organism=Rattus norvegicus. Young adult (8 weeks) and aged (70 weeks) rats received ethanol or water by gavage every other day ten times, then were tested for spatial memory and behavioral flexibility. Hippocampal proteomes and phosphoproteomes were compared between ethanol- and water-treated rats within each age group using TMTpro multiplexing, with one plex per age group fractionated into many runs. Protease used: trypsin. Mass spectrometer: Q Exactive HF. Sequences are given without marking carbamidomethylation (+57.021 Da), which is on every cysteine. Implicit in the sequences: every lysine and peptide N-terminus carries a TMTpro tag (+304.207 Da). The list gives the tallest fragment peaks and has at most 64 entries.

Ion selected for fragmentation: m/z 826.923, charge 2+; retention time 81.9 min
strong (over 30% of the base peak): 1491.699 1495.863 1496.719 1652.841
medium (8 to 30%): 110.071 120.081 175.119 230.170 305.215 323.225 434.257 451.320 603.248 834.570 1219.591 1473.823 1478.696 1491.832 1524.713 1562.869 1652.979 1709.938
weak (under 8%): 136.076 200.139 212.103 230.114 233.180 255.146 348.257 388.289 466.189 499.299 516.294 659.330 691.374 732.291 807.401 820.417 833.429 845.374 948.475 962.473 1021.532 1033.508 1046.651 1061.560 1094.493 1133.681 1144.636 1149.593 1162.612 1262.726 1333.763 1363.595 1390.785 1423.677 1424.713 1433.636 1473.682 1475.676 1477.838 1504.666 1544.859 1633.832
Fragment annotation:
y1	175.119
whole tag	305.215
b1	434.257
b3	691.374
b4	820.417
y7	833.429
b5	948.475
y8	962.473
y9	1033.508
b6	1061.560
b7	1162.612
y10	1219.591
prec	1652.841
Peptide: EWAEQLTQMGR
Chance of being right: 90%
PTMs: only the fixed ones | Elemental formula: C65[13C]7H114N18[15N]2O22S | Calculated monoisotopic mass: 1651.8313 Da | Bonds covered: 8 of 10 | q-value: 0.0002 | Observed mass: 1651.831 Da